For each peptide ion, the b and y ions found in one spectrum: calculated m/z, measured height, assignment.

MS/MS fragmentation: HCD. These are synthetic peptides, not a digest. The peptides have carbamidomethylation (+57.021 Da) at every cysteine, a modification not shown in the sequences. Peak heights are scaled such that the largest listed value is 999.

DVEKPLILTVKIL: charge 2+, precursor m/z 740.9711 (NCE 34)
	[132.102, 55] y1
	[215.103, 999] b2
	[245.186, 426] y2
	[344.145, 370] b3
	[373.281, 759] y3
	[398.234, 37] b7 2+
	[454.776, 55] b8 2+
	[472.240, 148] b4
	[472.349, 111] y4
	[505.300, 148] b9 2+
	[569.293, 74] b5
	[569.402, 55] y10 2+
	[573.397, 92] y5
	[675.424, 296] b12 2+
	[682.377, 204] b6
	[686.481, 74] y6
	[795.461, 555] b7
	[908.545, 351] b8
	[1009.702, 204] y9
	[1108.661, 314] b10
	[1137.797, 37] y10
	[1236.756, 55] b11

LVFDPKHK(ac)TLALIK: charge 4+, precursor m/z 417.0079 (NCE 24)
	[147.113, 60] y1
	[213.160, 200] b2
	[260.197, 30] y2
	[360.228, 40] b3
	[373.281, 30] y3
	[397.592, 999] y10 3+
	[414.781, 20] y7 2+
	[444.318, 60] y4
	[475.255, 70] b4
	[483.311, 50] y8 2+
	[484.957, 130] y12 3+
	[517.980, 80] y13 3+
	[547.358, 40] y9 2+
	[557.402, 40] y5
	[595.885, 330] y10 2+
	[646.872, 10] b11 2+
	[653.398, 90] y11 2+
	[658.450, 30] y6
	[726.932, 60] y12 2+
	[828.555, 10] y7
	[965.614, 10] y8

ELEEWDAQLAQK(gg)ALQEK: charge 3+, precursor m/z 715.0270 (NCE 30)
	[147.113, 180] y1
	[243.134, 480] b2
	[276.155, 280] y2
	[372.177, 150] b3
	[404.214, 360] y3
	[415.740, 110] y6 2+
	[479.769, 110] y7 2+
	[501.219, 220] b4
	[515.288, 240] y8 2+
	[517.298, 410] y4
	[571.830, 170] y9 2+
	[588.335, 669] y5
	[635.859, 120] y10 2+
	[671.378, 400] y11 2+
	[687.298, 40] b5
	[728.891, 539] y12 2+
	[802.325, 50] b6
	[821.931, 669] y13 2+
	[830.473, 500] y6
	[873.362, 60] b7
	[886.452, 270] y14 2+
	[950.974, 270] y15 2+
	[958.532, 490] y7
	[1001.421, 50] b8
	[1029.569, 999] y8
	[1142.653, 529] y9
	[1185.542, 20] b10
	[1270.711, 150] y10
	[1341.749, 90] y11
	[1456.775, 60] y12

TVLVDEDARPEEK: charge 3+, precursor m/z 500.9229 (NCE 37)
	[147.113, 110] y1
	[201.123, 509] b2
	[203.103, 150] y3 2+
	[276.155, 140] y2
	[314.207, 50] b3
	[365.198, 130] y6 2+
	[422.712, 30] y7 2+
	[487.233, 110] y8 2+
	[502.251, 180] y4
	[544.746, 240] y9 2+
	[594.281, 190] y10 2+
	[650.823, 110] y11 2+
	[658.352, 60] y5
	[729.389, 629] y6
	[844.416, 260] y7
	[973.458, 260] y8
	[1088.485, 999] y9
	[1187.554, 130] y10

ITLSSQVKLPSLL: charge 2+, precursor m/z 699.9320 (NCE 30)
	[132.102, 240] y1
	[215.139, 949] b2
	[245.186, 420] y2
	[328.223, 50] b3
	[332.218, 40] y3
	[415.255, 170] b4
	[429.271, 999] y4
	[485.800, 20] b9 2+
	[502.287, 30] b5
	[534.327, 30] b10 2+
	[542.355, 240] y5
	[577.843, 80] b11 2+
	[592.866, 40] y11 2+
	[630.346, 90] b6
	[634.385, 50] b12 2+
	[643.390, 569] y12 2+
	[670.450, 529] y6
	[729.414, 140] b7
	[769.518, 340] y7
	[857.509, 150] b8
	[897.577, 140] y8
	[970.593, 490] b9
	[984.609, 310] y9
	[1071.641, 470] y10
	[1154.678, 210] b11
	[1184.725, 150] y11
	[1267.762, 60] b12
	[1285.773, 30] y12

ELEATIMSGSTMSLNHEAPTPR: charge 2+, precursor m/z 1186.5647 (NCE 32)
	[175.119, 50] y1
	[243.134, 330] b2
	[272.172, 200] y2
	[372.177, 310] b3
	[373.219, 30] y3
	[443.214, 170] b4
	[470.272, 699] y4
	[541.309, 809] y5
	[544.261, 430] b5
	[626.809, 10] y11 2+
	[657.345, 140] b6
	[670.352, 330] y6
	[677.333, 50] y12 2+
	[720.849, 20] y13 2+
	[749.359, 80] y14 2+
	[788.386, 70] b7
	[792.875, 150] y15 2+
	[807.411, 320] y7
	[858.396, 280] y16 2+
	[875.418, 30] b8
	[914.938, 140] y17 2+
	[921.454, 390] y8
	[932.439, 30] b9
	[965.461, 200] y18 2+
	[1000.980, 180] y19 2+
	[1019.471, 20] b10
	[1034.538, 190] y9
	[1065.501, 110] y20 2+
	[1121.570, 460] y10
	[1252.610, 280] y11
	[1353.658, 280] y12
	[1440.690, 260] y13
	[1497.711, 689] y14
	[1584.744, 979] y15
	[1702.777, 30] b16
	[1715.784, 999] y16
	[1828.868, 250] y17
	[1831.820, 60] b17
	[1902.857, 60] b18
	[1929.916, 90] y18

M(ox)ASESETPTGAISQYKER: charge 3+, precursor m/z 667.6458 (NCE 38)
	[175.119, 250] y1
	[219.080, 619] b2
	[304.162, 90] y2
	[306.112, 90] b3
	[405.709, 110] y6 2+
	[432.257, 130] y3
	[435.154, 20] b4
	[462.251, 40] y7 2+
	[497.769, 20] y8 2+
	[522.186, 20] b5
	[526.280, 90] y9 2+
	[576.804, 130] y10 2+
	[595.320, 240] y4
	[625.330, 330] y11 2+
	[651.229, 10] b6
	[675.854, 100] y12 2+
	[723.378, 200] y5
	[752.277, 60] b7
	[810.410, 999] y6
	[923.495, 390] y7
	[994.532, 170] y8
	[1051.553, 519] y9
	[1152.601, 280] y10
	[1249.654, 619] y11
	[1350.701, 50] y12